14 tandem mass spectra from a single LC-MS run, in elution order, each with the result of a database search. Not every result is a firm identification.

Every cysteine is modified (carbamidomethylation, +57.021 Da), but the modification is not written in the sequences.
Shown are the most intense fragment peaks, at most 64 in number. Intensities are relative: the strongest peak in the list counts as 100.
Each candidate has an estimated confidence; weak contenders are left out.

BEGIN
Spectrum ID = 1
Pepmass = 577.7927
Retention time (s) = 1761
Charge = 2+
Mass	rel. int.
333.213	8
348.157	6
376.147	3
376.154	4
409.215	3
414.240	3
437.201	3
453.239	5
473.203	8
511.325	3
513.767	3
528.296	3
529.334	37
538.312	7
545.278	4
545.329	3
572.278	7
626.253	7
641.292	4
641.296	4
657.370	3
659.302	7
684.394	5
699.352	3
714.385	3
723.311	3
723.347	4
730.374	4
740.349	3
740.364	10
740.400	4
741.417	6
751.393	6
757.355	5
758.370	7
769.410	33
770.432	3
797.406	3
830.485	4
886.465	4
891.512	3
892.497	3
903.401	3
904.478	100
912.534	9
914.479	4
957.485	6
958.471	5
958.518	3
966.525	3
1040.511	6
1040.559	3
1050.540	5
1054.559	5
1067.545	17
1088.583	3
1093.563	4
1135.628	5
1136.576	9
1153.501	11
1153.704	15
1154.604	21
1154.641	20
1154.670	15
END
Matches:
* SYYT(-18.01)EPVSVK	0.60
* SYYTE(-18.01)PVSVK	0.30
The peaks do not settle the modification site.
What each peak is for the leading candidate: 904.478 is y8, 529.334 is y5, 1067.545 is y9, 333.213 is y3, 473.203 is int(YT(-18.01)EP), 626.253 is b5, 741.417 is y7, 376.154 is int(YT(-18.01)E), 886.465 is y8-H2O, 723.311 is b6, 511.325 is y5-H2O

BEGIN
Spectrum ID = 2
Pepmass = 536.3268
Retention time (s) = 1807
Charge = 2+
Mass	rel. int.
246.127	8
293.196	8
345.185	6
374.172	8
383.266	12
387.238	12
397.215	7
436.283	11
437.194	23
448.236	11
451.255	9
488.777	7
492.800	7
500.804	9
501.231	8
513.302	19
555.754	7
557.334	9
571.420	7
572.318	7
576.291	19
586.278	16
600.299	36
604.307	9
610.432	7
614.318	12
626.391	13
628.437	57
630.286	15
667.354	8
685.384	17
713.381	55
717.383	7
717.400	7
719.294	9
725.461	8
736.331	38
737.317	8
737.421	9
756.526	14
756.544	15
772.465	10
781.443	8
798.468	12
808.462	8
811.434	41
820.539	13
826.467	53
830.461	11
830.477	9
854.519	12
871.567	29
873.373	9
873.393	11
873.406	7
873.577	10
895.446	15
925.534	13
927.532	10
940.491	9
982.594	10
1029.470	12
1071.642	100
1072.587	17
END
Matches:
* AEDKGVLLVK	0.99
What each peak is: 1071.642 is precursor, 628.437 is y6, 713.381 is b7, 826.467 is b8, 600.299 is b6, 871.567 is y8, 685.384 is a7, 756.526 is y7, 925.534 is b9, 798.468 is a8, 383.266 is int(GVLL), 436.283 is y8 2+, 982.594 is y9-H2O, 500.804 is y9 2+, 501.231 is b5, 808.462 is b8-H2O, 571.420 is y5

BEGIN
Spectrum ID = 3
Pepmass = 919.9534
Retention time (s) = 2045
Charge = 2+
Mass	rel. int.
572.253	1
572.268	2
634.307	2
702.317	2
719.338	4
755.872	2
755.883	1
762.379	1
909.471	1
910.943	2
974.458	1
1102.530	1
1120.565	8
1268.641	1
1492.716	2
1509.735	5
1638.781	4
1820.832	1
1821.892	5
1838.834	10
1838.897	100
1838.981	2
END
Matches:
* SLQ(+0.98)QNFPNFKQEETK	0.70
* SLQQ(+0.98)NFPNFKQEETK	0.15
* none of these	0.15
The peaks do not settle the modification site.
What each peak is for the leading candidate: 1838.897 is precursor, 1120.565 is y9, 1509.735 is y12, 1638.781 is y13, 719.338 is b6, 634.307 is y5, 1492.716 is y12-NH3, 910.943 is precursor-H2O 2+, 702.317 is b6-NH3, 572.268 is b5, 909.471 is y7

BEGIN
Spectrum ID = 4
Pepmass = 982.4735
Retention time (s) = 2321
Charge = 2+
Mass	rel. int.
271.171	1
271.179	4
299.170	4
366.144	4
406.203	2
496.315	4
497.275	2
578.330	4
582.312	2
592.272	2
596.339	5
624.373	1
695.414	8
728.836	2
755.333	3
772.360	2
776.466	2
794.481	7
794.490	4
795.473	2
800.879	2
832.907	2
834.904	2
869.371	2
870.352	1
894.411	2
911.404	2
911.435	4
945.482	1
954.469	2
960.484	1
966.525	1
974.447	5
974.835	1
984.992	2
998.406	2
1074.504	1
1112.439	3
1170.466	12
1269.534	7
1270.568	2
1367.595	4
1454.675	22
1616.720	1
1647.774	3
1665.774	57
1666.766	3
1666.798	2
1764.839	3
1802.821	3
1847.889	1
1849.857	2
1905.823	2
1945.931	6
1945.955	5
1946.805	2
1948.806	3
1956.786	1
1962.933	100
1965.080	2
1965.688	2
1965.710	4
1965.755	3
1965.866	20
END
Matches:
* AAGVPSIVVGDQ(+0.98)NYGEGSSR	0.70
* AAGVPSIVVGDQN(+0.98)YGEGSSR	0.25
The peaks do not settle the modification site.
What each peak is for the leading candidate: 1665.774 is y16, 1170.466 is y11, 695.414 is b8, 794.481 is b9, 1269.534 is y12, 596.339 is b7, 299.170 is b4, 271.179 is a4, 911.435 is y18 2+, 578.330 is b7-H2O, 496.315 is int(PSIVV), 1764.839 is y17, 755.333 is y7, 1647.774 is y16-H2O, 1666.766 is y16 M+1, 592.272 is y6, 998.406 is y9, 869.371 is y8, 406.203 is y4, 776.466 is b9-H2O, 966.525 is b11

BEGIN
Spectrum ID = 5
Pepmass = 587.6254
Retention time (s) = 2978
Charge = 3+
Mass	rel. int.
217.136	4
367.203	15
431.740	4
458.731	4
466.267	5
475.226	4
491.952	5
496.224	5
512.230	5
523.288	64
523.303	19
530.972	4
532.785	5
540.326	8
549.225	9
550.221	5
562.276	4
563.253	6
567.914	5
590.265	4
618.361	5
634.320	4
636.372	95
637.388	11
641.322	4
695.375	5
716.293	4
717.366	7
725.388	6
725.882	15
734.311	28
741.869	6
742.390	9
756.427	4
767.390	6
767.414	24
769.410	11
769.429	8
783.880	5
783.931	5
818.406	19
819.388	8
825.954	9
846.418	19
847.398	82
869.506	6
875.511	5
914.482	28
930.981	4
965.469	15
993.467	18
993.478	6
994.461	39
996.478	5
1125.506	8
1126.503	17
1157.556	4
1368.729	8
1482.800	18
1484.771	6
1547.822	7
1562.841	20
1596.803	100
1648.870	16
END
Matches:
* YDN(+0.98)RPSLFMLGVGYK	0.90
What each peak is: 636.372 is y6, 847.398 is b7, 523.288 is y5, 994.461 is b8, 734.311 is b6, 914.482 is y8, 767.414 is y7, 367.203 is y3, 1125.506 is b9, 563.253 is b9 2+, 550.221 is b4, 466.267 is y4, 716.293 is b6-H2O

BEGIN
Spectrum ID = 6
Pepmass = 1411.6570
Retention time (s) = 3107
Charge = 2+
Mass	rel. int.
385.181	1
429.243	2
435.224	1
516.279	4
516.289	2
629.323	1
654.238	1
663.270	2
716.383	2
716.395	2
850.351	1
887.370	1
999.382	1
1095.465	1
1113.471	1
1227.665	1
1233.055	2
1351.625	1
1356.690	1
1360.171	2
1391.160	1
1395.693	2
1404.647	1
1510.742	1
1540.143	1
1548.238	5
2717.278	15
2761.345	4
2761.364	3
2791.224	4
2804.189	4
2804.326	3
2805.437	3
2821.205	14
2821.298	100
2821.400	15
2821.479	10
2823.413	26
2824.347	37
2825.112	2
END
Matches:
* SALSSGCGYDIMALNSVDYTTVSPNAK picked at isotope +1	0.40
* none of these	0.60
What each peak is: 2821.298 is precursor, 2717.278 is y26-NH3, 516.279 is y5, 716.395 is y7, 429.243 is y4, 663.270 is b7, 1395.693 is y13

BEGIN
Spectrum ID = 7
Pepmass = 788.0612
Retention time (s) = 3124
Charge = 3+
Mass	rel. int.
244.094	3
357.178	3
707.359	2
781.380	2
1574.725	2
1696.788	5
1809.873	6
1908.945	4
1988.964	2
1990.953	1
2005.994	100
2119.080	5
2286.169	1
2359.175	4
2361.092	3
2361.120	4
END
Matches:
* GGEIPVLNNQFEHNLFNTYR	0.90
What each peak is: 2005.994 is y16, 2119.080 is y17, 1696.788 is y13, 1908.945 is y15, 244.094 is b3, 357.178 is b4, 1988.964 is y16-NH3

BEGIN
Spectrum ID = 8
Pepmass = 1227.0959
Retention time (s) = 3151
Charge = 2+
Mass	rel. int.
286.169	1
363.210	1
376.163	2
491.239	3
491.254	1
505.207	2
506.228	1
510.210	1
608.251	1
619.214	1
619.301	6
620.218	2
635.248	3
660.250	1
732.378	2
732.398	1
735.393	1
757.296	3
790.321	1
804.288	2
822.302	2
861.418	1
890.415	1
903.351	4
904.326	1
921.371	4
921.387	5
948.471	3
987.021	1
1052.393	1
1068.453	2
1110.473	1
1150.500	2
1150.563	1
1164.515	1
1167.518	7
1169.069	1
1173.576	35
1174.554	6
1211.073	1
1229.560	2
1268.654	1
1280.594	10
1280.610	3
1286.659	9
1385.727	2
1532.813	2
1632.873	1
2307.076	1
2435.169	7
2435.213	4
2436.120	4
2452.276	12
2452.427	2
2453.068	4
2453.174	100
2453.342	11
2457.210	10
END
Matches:
* FNNQ(+0.98)MGEVFVLPQSELQENTK	0.85
* FN(+0.98)NQMGEVFVLPQSELQENTK	0.05
* FNN(+0.98)QMGEVFVLPQSELQENTK	0.05
The peaks do not settle the modification site.
What each peak is for the leading candidate: 2453.174 is precursor, 1173.576 is y10, 1280.594 is b11, 1286.659 is y11, 1167.518 is b10, 619.301 is y5, 903.351 is b8-H2O, 921.371 is b8, 491.239 is y4, 948.471 is y8, 822.302 is b7, 505.207 is b4, 1532.813 is y13, 1150.500 is b10-NH3, 804.288 is b7-H2O, 376.163 is b3, 1385.727 is y12, 1068.453 is b9, 861.418 is y7, 732.398 is y6, 2307.076 is b20, 1268.654 is y11-H2O, 619.214 is b5-NH3

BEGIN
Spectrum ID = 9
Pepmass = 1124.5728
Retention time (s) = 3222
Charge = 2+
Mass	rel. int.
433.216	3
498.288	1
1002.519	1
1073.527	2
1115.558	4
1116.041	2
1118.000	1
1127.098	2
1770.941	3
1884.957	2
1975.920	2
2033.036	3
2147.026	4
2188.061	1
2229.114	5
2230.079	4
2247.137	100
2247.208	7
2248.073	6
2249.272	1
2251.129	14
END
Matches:
* TNFN(+0.98)SFGVSVKPGLDYFLNK	0.35
* TN(+0.98)FNSFGVSVKPGLDYFLNK	0.05
* none of these	0.60
The peaks do not settle the modification site.
What each peak is for the leading candidate: 1115.558 is precursor-H2O 2+, 1770.941 is y16, 2033.036 is y18, 1116.041 is precursor-NH3 2+

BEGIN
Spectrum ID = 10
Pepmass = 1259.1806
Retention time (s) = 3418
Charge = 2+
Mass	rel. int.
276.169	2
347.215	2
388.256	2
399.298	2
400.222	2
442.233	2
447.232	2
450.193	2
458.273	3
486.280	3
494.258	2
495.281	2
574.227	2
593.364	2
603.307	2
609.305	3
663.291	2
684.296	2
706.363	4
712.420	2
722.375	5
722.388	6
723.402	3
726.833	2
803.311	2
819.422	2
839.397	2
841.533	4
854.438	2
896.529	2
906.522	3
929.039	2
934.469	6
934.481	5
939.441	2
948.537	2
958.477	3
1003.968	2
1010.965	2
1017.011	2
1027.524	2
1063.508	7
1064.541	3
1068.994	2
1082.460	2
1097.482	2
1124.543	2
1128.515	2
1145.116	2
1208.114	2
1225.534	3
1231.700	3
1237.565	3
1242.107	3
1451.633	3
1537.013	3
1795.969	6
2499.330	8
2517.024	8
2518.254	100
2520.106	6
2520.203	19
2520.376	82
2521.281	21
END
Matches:
* FKAFN(+0.98)LPN(+0.98)GAPYNLQGVIIVPSR	0.50
* none of these	0.50
What each peak is: 1795.969 is y17, 722.388 is b6, 934.469 is b8, 458.273 is y4, 609.305 is b5, 276.169 is b2

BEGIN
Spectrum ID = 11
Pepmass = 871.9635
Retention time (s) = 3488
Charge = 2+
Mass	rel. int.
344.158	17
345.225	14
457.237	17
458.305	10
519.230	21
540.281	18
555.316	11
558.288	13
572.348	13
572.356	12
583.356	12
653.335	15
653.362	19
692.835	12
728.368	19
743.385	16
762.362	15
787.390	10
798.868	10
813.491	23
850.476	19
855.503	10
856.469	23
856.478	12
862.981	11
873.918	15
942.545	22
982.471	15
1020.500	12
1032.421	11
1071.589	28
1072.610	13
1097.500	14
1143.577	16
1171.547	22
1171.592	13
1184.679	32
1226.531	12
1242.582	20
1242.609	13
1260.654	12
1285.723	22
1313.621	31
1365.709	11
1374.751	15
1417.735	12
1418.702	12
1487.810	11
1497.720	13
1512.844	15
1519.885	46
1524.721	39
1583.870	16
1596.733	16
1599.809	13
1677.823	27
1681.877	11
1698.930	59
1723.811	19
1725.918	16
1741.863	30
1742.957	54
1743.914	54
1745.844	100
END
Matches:
* TQNLTIQ(+0.98)EQLNIGIR picked at isotope +1	0.90
What each peak is: 1184.679 is y10, 1071.589 is y9, 813.491 is y7, 1285.723 is y11, 942.545 is y8, 653.362 is b6-H2O, 540.281 is b5-H2O, 344.158 is b3, 457.237 is b4, 1512.844 is y13, 345.225 is y3, 558.288 is b5, 572.348 is y5, 555.316 is y5-NH3, 458.305 is y4

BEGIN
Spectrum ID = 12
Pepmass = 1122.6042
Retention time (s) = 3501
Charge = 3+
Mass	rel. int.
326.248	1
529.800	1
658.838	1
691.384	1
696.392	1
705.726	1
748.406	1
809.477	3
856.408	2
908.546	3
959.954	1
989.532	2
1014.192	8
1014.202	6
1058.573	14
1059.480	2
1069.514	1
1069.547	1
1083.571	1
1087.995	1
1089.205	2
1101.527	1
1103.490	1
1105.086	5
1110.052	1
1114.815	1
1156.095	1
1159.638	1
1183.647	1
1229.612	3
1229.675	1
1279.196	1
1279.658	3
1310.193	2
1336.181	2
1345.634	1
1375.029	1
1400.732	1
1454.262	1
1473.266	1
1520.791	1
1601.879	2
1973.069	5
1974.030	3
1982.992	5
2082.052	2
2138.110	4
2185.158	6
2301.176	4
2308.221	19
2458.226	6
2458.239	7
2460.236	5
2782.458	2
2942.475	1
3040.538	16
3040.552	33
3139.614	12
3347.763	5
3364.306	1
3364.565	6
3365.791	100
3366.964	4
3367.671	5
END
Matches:
* LLVPGSELVGTDPN(+0.98)TRNPIYAVPNVGVMSGIGK	0.70
* LLVPGSELVGTDPNTRN(+0.98)PIYAVPNVGVMSGIGK	0.20
The peaks do not settle the modification site.
What each peak is for the leading candidate: 3365.791 is precursor, 2308.221 is b22, 3040.538 is y30, 1058.573 is y11, 3139.614 is y31, 1014.192 is y30 3+, 2458.239 is y24, 2185.158 is y21, 1973.069 is y19, 1105.086 is b21 2+, 2138.110 is b20, 908.546 is b9, 1229.612 is y24 2+, 809.477 is b8, 2782.458 is y27-NH3, 1601.879 is y16, 696.392 is b7, 326.248 is b3, 748.406 is y8, 1520.791 is y30 2+, 1069.547 is b20 2+, 691.384 is y7

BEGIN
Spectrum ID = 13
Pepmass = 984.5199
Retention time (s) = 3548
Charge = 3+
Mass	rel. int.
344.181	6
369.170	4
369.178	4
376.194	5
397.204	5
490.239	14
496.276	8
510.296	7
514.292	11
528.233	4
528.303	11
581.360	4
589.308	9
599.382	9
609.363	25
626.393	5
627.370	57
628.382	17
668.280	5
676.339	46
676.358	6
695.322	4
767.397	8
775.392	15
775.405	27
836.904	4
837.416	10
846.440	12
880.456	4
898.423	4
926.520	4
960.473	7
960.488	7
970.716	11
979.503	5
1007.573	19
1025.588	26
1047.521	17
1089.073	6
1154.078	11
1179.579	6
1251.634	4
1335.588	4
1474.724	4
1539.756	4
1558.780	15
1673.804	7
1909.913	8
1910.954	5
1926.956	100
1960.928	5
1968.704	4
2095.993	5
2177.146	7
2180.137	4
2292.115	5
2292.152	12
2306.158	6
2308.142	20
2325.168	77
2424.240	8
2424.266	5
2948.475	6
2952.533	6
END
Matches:
* LQ(+0.98)TLAVPTSIPGVDPSDIVSNAVSVNSNR	0.95
What each peak is: 1926.956 is y19, 2325.168 is y23, 627.370 is b6, 676.339 is y6, 775.405 is y7, 1025.588 is b10, 609.363 is b6-H2O, 2308.142 is y23-NH3, 1007.573 is b10-H2O, 1047.521 is y10, 1558.780 is y15, 490.239 is y4, 846.440 is y8, 528.303 is b5, 1154.078 is y23-H2O 2+, 837.416 is y16 2+, 589.308 is y5, 496.276 is int(PTSIP), 2424.240 is y24, 1909.913 is y19-NH3, 1673.804 is y16, 960.488 is y9, 510.296 is b5-H2O, 2177.146 is b22, 344.181 is b3, 376.194 is y3, 369.178 is int(PGVD)

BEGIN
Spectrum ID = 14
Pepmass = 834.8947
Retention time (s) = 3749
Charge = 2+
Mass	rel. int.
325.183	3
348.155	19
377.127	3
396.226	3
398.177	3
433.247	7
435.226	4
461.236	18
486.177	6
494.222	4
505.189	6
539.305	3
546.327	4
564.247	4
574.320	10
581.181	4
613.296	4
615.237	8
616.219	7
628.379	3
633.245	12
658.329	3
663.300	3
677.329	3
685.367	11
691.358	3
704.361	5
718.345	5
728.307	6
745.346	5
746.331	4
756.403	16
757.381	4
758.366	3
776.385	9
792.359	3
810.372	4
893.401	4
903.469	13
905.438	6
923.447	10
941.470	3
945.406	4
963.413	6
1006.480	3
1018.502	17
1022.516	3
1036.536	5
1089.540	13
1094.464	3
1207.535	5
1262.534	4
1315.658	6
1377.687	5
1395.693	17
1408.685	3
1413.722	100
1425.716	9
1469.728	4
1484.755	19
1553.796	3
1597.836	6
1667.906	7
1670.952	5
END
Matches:
* AFEIIDSFLQQN(+0.98)EN	0.65
* AFEIIDSFLQQNEN(+0.98)	0.20
* AFEIIDSFLQQ(+0.98)NEN	0.10
The peaks do not settle the modification site.
What each peak is for the leading candidate: 348.155 is b3, 461.236 is b4, 633.245 is y5, 574.320 is b5, 923.447 is b8, 776.385 is b7, 615.237 is y5-H2O, 433.247 is a4, 616.219 is y5-NH3, 905.438 is b8-H2O, 728.307 is y6-H2O, 505.189 is y4, 963.413 is y8-NH3, 1036.536 is b9, 746.331 is y6, 546.327 is a5, 893.401 is y7, 377.127 is y3, 758.366 is b7-H2O

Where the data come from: The biological source of the sample is Chryseobacterium nematophagum. Sample conditions: material: culture supernatant (secreted proteins); time: overnight culture; extract: TCA precipitation. The digestion used trypsin. For these measurements the instrument was timsTOF HT.